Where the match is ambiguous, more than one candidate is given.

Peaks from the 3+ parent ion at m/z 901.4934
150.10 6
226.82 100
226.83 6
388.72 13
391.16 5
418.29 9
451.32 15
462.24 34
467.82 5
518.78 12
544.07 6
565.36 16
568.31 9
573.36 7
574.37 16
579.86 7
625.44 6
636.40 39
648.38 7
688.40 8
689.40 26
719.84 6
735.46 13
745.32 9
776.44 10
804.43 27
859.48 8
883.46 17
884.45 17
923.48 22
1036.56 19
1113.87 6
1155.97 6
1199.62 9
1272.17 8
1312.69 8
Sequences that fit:
  [TMTpro]-LTEQM[Oxidation]IYLLDQNNAVANK[TMTpro] (99%)
Elemental formula: C106[13C]14H198N26[15N]4O37S
Precursor error: -0.8 ppm
Intensity explained: 33%
Bond coverage: 11 of 17
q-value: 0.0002
Protein: Putative methyl accepting chemotaxis protein (Bd1873, Q6MLY0)
Organism: Bdellovibrio bacteriovorus
Order not shown by the fragments: T2-E3, L9-A14
Identified fragments:
mz,ion
418.29,b(1)
451.32,y(1)
565.36,y(2)
636.40,y(3)
648.38,b(3)
735.46,y(4)
776.44,b(4)
859.48,b(5)-CH4SO
923.48,b(5)
1036.56,b(6)
1199.62,b(7)
1312.69,b(8)

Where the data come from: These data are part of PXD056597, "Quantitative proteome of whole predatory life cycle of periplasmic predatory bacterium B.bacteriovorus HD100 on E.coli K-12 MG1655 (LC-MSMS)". Biological source: Bdellovibrio bacteriovorus HD100. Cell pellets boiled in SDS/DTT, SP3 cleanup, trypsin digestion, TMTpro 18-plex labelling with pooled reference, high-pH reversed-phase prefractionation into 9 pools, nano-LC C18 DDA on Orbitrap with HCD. Sample details: strain: HD100 and K-12 MG1655; material: cell pellet; genotype: wild type; medium: Ca/HEPES buffer. The protein sample was treated with trypsin for digestion. MS instrument: Orbitrap Fusion Lumos.